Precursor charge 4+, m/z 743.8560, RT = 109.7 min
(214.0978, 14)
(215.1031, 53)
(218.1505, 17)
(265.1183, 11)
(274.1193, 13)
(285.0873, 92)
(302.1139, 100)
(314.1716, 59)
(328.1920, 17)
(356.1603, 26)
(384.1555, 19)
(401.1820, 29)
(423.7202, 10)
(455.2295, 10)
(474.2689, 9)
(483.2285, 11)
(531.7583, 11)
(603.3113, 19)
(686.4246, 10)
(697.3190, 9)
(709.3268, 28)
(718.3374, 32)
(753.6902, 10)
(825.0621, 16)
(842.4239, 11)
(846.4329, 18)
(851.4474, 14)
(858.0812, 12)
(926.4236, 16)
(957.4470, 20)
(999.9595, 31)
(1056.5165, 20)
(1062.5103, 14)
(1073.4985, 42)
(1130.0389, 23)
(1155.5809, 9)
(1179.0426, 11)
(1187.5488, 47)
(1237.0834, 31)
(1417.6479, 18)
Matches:
* WDVVVDLFFYRDPEESEKDEQQAK (prob. 0.99)
Formula: C134H194N32O45 | Calculated monoisotopic mass: 2971.3876 Da | Error: +2.5 ppm | Intensity explained: 69% | Bond coverage: 15 of 23 | From protein: Small ribosomal subunit protein uS2 (692424, A0A8R2HRH4) | Taxon: Bombyx mori | Neutral mass: 2971.395 Da | Order not fixed by the main ion series: W1-D2, Y10-D12, P13-E15, S16-E17, A23-K24
Peak assignments: 302.1139 -> b2, 314.1716 -> int. DVV, 215.1031 -> int. DV, 1187.5488 -> y19^2, 1073.4985 -> y17^2, 718.3374 -> y6, 1237.0834 -> y20^2, 999.9595 -> y16^2, 401.1820 -> b3, 709.3268 -> y12^2, 1130.0389 -> y18^2, 603.3113 -> y5, 846.4329 -> y7, 1417.6479 -> y12, 218.1505 -> y2, 926.4236 -> y15^2, 825.0621 -> y20^3, 1062.5103 -> y9, 274.1193 -> a2, 858.0812 -> y21^3, 531.7583 -> y9^2, 1179.0426 -> y19-17^2, 423.7202 -> y7^2, 753.6902 -> y18^3, 474.2689 -> y4

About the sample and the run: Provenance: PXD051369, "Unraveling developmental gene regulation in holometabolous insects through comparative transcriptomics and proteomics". Organism: Bombyx mori. Conditions of this sample: material: whole animal; time: egg, freshly laid (white); stage: egg. Digestion enzyme: trypsin. Fragment spectra were generated by HCD and measured on Orbitrap Exploris 480.